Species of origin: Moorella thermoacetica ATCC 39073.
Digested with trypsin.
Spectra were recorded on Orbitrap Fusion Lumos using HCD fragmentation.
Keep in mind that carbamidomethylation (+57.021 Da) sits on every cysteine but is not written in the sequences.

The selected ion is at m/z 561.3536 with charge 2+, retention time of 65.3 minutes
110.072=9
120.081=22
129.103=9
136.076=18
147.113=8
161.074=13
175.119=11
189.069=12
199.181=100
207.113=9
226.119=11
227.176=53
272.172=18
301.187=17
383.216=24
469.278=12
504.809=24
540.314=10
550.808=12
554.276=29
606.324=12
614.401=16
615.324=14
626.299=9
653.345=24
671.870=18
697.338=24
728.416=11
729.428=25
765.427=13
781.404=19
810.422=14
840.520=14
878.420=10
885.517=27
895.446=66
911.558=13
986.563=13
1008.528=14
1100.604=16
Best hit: IPAAAELPVLK, moderate
Peak assignments: 504.809 y10^2; 840.520 y8; 911.558 y9; 129.103 y1-H2O; 147.113 y1